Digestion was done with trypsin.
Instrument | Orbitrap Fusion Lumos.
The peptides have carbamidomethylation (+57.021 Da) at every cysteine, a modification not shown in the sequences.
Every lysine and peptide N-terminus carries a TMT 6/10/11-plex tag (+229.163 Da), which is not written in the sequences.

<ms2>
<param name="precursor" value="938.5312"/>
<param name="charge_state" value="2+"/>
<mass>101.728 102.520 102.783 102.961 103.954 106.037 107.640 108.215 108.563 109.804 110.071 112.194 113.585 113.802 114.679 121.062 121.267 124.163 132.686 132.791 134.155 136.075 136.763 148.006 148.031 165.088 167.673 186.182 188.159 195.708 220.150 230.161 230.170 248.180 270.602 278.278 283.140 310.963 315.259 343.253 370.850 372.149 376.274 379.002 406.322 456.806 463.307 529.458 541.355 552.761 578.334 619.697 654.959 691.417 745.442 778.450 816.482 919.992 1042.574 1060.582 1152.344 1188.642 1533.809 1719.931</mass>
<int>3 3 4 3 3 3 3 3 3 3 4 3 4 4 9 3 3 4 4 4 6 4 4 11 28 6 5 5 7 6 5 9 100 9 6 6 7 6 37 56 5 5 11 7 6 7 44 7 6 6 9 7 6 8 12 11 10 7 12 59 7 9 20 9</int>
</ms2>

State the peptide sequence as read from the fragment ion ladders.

The precursor is at m/z 938.5312, its charge is 2+, and its neutral mass is 1875.048 Da.

Beginning at water plus a proton (19.018), read the y ions from the C-terminus:
y1 376.274: +357.256 = K(+229.16)
y2 463.307: +87.033 = S
y3 578.334: +115.027 = D
y4 691.417: +113.083 = L/I
y5 778.450: +87.033 = S
y 1060.582: +282.132 = a gap, left open
y 1188.642: +128.060 = a gap consistent with Q, or A + G
y 1533.809: +345.167 = a gap, left open
From: last y ion; to: whole peptide (MH+); difference: 342.25 = L/I with the terminal +229.16

b ladder (N-terminus first), start = proton (1.007):
b1 343.253: +342.246 = L/I with the terminal +229.16
b3 541.355: +198.102 = a gap consistent with P + T
b5 745.442: +204.087 = a gap consistent with F + G
b6 816.482: +71.040 = A

b 541.355 plus y 1188.642 differs from the neutral mass plus two protons by 147.07 = F
b 745.442 plus y 1188.642 differs from the neutral mass plus two protons by 57.02 = G

Together the steps give L[198.102]FGA[282.132]SLDSK, with each open stretch written as its mass. Mass does not tell L from I, so L stands for either.

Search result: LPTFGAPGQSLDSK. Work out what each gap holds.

Gap 198.102 -> PT (198.100)
Gap 282.132 -> PGQ (282.133)
The whole peptide comes to 1875.051 Da, against 1875.048 measured.

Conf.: near certain, 99%
What each peak is: 230.170 (whole tag), 1060.582 (y8), 343.253 (b1), 463.307 (y2), 315.259 (a1), 1533.809 (y13), 1042.574 (y8-H2O), 745.442 (b5), 376.274 (y1), 778.450 (y5), 816.482 (b6), 578.334 (y3), 1188.642 (y10), 691.417 (y4), 283.140 (internal-PGQ), 541.355 (b3)